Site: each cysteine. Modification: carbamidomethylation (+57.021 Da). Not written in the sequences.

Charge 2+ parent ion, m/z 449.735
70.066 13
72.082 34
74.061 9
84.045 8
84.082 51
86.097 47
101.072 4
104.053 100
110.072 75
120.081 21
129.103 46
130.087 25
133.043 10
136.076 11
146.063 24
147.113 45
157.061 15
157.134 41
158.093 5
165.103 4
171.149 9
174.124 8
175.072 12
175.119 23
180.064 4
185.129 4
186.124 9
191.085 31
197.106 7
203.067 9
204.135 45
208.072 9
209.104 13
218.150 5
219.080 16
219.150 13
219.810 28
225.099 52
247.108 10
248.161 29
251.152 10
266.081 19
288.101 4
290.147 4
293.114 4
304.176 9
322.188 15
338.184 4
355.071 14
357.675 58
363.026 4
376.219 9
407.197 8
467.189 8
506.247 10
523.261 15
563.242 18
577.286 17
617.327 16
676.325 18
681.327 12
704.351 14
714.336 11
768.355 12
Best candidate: ALHAEETK (confidence 99%)
Modified residues: none
Calculated mass: 897.4556 Da
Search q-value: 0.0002
Peak annotations:
70.066 13 unassigned
72.082 34 unassigned
74.061 9 imm T
84.045 8 imm E-H2O
84.082 51 imm K-NH3
86.097 47 imm L/I
101.072 4 unassigned
104.053 100 unassigned
110.072 75 imm H
120.081 21 unassigned
129.103 46 y1-H2O+
130.087 25 y1-NH3+
133.043 10 unassigned
136.076 11 unassigned
146.063 24 unassigned
147.113 45 y1+
157.061 15 unassigned
157.134 41 a2+
158.093 5 unassigned
165.103 4 unassigned
171.149 9 unassigned
174.124 8 unassigned
175.072 12 unassigned
175.119 23 unassigned
180.064 4 unassigned
185.129 4 b2+
186.124 9 unassigned
191.085 31 unassigned
197.106 7 unassigned
203.067 9 unassigned
204.135 45 unassigned
208.072 9 unassigned
209.104 13 unassigned
218.150 5 unassigned
219.080 16 unassigned
219.150 13 unassigned
219.810 28 unassigned
225.099 52 unassigned
247.108 10 unassigned
248.161 29 y2+
251.152 10 unassigned
266.081 19 unassigned
288.101 4 unassigned
290.147 4 unassigned
293.114 4 unassigned
304.176 9 b3-H2O+
322.188 15 b3+
338.184 4 unassigned
355.071 14 unassigned
357.675 58 y6++
363.026 4 unassigned
376.219 9 unassigned
407.197 8 unassigned
467.189 8 int. HAEE
506.247 10 y4+
523.261 15 unassigned
563.242 18 unassigned
577.286 17 y5+
617.327 16 unassigned
676.325 18 unassigned
681.327 12 unassigned
704.351 14 unassigned
714.336 11 unassigned
768.355 12 unassigned

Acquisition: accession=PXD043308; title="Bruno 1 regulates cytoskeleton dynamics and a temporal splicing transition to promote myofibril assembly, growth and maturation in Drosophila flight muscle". Organism(s): Drosophila melanogaster. Recorded for this sample: material: flight muscle. Digestion protease: trypsin. Instrument used: Q Exactive HF. Fragmentation used: HCD.